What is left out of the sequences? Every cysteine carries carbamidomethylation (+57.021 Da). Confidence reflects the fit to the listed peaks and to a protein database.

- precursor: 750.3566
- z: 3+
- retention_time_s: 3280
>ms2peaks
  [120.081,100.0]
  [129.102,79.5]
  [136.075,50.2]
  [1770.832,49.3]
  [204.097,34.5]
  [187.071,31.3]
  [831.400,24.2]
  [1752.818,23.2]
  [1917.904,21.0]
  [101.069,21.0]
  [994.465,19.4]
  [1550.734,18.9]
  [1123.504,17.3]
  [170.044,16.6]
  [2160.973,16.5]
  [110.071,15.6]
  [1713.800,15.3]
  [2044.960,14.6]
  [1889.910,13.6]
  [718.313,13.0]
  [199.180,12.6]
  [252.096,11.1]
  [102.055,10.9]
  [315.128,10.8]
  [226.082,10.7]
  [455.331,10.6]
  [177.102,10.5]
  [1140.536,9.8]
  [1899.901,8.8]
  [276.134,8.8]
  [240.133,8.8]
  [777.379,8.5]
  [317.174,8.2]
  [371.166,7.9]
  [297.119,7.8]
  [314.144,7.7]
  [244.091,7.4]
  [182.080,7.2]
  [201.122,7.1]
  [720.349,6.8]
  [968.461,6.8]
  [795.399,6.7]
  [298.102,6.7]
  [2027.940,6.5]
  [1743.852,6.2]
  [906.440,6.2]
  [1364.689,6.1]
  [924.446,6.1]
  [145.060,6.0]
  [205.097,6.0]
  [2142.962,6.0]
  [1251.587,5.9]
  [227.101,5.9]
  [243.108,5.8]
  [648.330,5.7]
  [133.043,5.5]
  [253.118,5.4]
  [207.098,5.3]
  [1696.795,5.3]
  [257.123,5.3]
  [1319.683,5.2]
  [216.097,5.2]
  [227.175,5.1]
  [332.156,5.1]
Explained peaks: 204.097 -> y2 | 332.156 -> y3 | 718.313 -> b6 | 831.400 -> b7 | 994.465 -> b8 | 1123.504 -> b9 | 1251.587 -> b10 | 1364.689 -> b11 | 1550.734 -> b13 | 1713.800 -> b14 | 1770.832 -> b15 | 1917.904 -> b16 | 187.071 -> y2-NH3 | 314.144 -> y3-H2O | 315.128 -> y3-NH3 | 1696.795 -> b14-NH3 | 1752.818 -> b15-H2O | 1899.901 -> b16-H2O | 2027.940 -> b17-H2O | 2142.962 -> b18-NH3 | 1889.910 -> a16 | 177.102 -> int(GF-CO) | 205.097 -> int(GF) | 216.097 -> int(TN) | 243.108 -> int(QN) | 276.134 -> int(FQ) | 102.055 -> imm. E | 120.081 -> imm. F | 133.043 -> imm. C(cam) | 136.075 -> imm. Y
Rank 1: VKTNCDLYEKLGEYGFQNA
Probability correct: 0.95
Lower-ranked matches: -
Modified residues: only the fixed ones; Formula: C99H149N25O33S; Theoretical neutral mass: 2248.0470 Da; Matched intensity: 60%; Protein match: Albumin (Alb, P07724); Residues: 412-430; Order taken from the database: V1-D6, G12-E13, N18-A19

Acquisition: Material from Mus musculus was analysed. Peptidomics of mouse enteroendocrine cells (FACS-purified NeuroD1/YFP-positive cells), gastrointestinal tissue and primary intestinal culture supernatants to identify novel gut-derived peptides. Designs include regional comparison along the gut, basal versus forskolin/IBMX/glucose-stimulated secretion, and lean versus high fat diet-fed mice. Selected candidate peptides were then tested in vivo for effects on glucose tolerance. The analysis was done without digesting the sample with a protease. Instrument: Q Exactive.